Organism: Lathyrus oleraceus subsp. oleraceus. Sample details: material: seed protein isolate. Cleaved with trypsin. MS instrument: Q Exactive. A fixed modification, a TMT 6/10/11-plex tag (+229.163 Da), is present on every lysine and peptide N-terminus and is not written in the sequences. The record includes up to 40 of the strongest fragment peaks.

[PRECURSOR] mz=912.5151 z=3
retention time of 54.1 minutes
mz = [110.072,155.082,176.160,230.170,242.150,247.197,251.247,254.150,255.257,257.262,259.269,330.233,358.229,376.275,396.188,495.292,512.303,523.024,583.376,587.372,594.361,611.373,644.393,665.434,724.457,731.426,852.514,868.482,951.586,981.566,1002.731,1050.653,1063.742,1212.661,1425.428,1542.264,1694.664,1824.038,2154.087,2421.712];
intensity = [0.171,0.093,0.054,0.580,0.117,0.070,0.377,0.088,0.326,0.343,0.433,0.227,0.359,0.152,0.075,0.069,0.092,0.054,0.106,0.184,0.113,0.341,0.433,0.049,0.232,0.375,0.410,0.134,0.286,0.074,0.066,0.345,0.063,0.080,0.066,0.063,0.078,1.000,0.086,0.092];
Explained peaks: Imm-H 110.072, int PG 155.082, tag ion 230.170, int LQ 242.150, int PGV 254.150, a1 330.233, b1 358.229, y1 376.275, int PGVLQ 495.292, b3 512.303, a4 583.376, y3 587.372, int PGVLQV 594.361, b4 611.373, y4 644.393, b5 724.457, y5 731.426, b6 852.514, y6 868.482, b7 951.586, y7 981.566, b8 1050.653
Best candidate: QPGVLQVVPSQTYQLHSGPNK [confident]
Formula: C117[13C]8H201N31[15N]2O35
Monoisotopic mass: 2734.5172 Da
Precursor mass error: +2.3 ppm
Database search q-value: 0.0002
Taxon: Pisum sativum
Observed mass: 2734.523 Da